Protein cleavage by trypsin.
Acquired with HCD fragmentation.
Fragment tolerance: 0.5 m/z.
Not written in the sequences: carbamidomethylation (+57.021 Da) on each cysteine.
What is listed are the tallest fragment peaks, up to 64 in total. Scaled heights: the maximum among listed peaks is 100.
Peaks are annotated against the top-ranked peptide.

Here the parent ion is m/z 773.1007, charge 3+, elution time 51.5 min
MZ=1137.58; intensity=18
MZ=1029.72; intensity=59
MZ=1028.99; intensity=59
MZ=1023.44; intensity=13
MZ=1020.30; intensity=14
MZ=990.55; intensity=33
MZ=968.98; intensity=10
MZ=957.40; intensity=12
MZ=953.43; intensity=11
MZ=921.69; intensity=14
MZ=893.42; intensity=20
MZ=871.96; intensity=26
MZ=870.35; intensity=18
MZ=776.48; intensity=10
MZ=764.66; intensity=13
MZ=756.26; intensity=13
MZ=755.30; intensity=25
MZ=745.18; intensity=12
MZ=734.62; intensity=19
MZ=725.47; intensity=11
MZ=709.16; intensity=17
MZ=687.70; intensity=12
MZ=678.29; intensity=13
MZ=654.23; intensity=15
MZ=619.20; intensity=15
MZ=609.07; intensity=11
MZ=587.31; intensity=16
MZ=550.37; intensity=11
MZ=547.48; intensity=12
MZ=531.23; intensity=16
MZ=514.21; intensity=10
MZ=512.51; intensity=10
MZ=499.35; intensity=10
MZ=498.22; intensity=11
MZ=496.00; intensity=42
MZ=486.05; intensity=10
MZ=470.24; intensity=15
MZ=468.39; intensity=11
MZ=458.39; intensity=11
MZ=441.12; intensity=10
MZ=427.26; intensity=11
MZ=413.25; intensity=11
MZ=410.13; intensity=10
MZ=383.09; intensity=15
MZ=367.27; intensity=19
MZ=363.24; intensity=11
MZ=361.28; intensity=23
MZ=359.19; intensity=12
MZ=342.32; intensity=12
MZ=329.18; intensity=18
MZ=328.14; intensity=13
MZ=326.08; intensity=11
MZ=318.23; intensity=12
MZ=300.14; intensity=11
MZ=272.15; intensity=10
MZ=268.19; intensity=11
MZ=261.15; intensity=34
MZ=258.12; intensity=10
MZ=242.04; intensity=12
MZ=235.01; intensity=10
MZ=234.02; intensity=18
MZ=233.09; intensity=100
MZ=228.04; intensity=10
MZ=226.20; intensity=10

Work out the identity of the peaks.
- y3, 359.19
- y4, 458.39
- y6, 654.23
- y7, 725.47
- y9, 893.42
- y10, 990.55
- y11, 1137.58
- y21(2+), 1028.99
- b2, 261.15
- b3, 318.23
- b3-H2O, 300.14
- a2, 233.09
- y14(3+) or y10(2+), 496.00
- y17(2+) or b18-H2O(2+), 871.96
- y18(2+) or b19-H2O(2+), 921.69

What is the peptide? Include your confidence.
FIGSAVSGIHPNFPPAAPVVAIR (high, 99%)

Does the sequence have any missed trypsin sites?
None present.

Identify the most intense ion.
m/z 233.09 corresponds to a2, i.e. the first 2 residues (FI), charge 1+, minus CO.

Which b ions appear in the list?
b2 and b3.